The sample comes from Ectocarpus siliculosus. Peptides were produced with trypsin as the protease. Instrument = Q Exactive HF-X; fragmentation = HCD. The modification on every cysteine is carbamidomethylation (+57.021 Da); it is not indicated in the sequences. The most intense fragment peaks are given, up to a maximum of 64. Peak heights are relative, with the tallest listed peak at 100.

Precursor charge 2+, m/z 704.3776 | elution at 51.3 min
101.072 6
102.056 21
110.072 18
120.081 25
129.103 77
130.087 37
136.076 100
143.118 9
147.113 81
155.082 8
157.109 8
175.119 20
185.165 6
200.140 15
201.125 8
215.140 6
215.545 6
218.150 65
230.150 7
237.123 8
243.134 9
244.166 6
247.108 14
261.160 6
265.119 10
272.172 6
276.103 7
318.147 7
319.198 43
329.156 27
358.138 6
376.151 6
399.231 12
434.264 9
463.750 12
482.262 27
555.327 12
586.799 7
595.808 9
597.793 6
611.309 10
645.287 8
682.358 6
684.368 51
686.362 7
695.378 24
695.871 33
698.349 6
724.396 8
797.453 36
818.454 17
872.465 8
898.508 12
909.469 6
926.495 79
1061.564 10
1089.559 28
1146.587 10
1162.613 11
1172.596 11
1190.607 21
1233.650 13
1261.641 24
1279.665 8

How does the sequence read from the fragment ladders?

The precursor's neutral mass is 1406.741 Da, given m/z 704.3776 and charge 2+.

With water plus a proton (19.018) as the starting point, the y ladder from the C-terminus reads:
y1 147.113: +128.095 = K
y2 218.150: +71.037 = A
y3 319.198: +101.048 = T
y4 482.262: +163.064 = Y
y5 611.309: +129.047 = E
y6 724.396: +113.087 = L/I
Beyond the last y ion, up to the whole peptide (MH+): 683.35 = an unresolved gap

b ions in order from the N-terminus, measured from a proton (1.007):
b? 329.156: +328.149 = an unresolved gap
b? 555.327: +226.171 = a gap consistent with L/I + L/I
b? 684.368: +129.041 = E
b? 797.453: +113.085 = L/I
b? 926.495: +129.042 = E
b? 1089.559: +163.064 = Y
b? 1190.607: +101.048 = T
b? 1261.641: +71.034 = A
Between the last b ion and the whole peptide (MH+ - H2O): 128.10 = K

So far the sequence reads [gap 328.149][gap 226.171]ELEYTAK, with masses in place of the unread parts. Mass does not tell L from I, so L stands for either.

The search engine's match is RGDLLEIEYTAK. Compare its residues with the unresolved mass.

328.149 = RGD (calculated 328.150)
226.171 = LL (calculated 226.168)
Total: 1406.741 Da calculated, 1406.741 Da from the precursor.

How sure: near certain, 99%
Peaks accounted for:
147.11  y1
218.15  y2
319.20  y3
482.26  y4
611.31  y5
724.40  y6
329.16  b3
555.33  b5
684.37  b6
797.45  b7
399.23  b7^2
926.50  b8
463.75  b8^2
1089.56  b9
1190.61  b10
595.81  b10^2
1261.64  b11
129.10  y1-H2O
130.09  y1-NH3
200.14  y2-H2O
201.13  y2-NH3
909.47  b8-NH3
1172.60  b10-H2O
586.80  b10-H2O^2
1061.56  a9
1162.61  a10
1233.65  a11
695.38  precursor-H2O^2
695.87  precursor-NH3^2
215.14  internal LE-CO
237.12  internal YT-CO
243.13  internal LE
247.11  internal YT-H2O
265.12  internal YT
102.06  imm(E)
136.08  imm(Y)